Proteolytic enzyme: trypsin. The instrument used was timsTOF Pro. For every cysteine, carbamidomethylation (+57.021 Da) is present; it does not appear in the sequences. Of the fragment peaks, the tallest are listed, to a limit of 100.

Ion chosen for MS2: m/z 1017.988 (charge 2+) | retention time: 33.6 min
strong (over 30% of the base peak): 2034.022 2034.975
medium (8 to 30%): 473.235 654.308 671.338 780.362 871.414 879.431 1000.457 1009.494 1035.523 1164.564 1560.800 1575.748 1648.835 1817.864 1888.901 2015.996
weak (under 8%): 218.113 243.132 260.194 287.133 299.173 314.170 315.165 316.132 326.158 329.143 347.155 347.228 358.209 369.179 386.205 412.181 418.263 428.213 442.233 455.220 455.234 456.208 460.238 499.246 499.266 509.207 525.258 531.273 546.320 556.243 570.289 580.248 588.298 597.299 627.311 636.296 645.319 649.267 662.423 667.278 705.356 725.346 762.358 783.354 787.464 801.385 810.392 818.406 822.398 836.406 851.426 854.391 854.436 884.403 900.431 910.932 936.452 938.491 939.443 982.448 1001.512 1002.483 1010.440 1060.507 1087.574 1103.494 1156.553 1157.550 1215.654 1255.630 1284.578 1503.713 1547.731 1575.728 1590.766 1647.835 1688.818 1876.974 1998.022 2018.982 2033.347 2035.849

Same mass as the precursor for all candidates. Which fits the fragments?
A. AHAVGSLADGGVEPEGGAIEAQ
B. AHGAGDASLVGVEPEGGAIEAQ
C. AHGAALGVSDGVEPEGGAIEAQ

Option B.

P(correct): 99%
Fragment matches: 218.113 -> y2+ | 299.173 -> internal GGAI | 314.170 -> internal AIE | 329.143 -> y3-H2O+ | 347.155 -> y3+ | 412.181 -> internal PEGGA | 442.233 -> y4-H2O+ | 460.238 -> y4+ | 509.207 -> b6+ | 531.273 -> y5+ | 570.289 -> y6-H2O+ | 580.248 -> b7+ | 588.298 -> y6+ | 627.311 -> y7-H2O+ | 645.319 -> y7+ | 649.267 -> b8-H2O+ | 667.278 -> b8+ | 762.358 -> b9-H2O+ | 780.362 -> b9+ | 854.391 -> y9-NH3+ | 871.414 -> y9+ | 879.431 -> b10+ | 900.431 -> b20-H2O++ | 936.452 -> b11+ | 982.448 -> y10-H2O+ | 1000.457 -> y10+ | 1035.523 -> b12+ | 1156.553 -> y12+ | 1164.564 -> b13+ | 1575.748 -> b18+ | 1688.818 -> b19+ | 1817.864 -> b20+ | 1888.901 -> b21+ | 2034.975 -> p+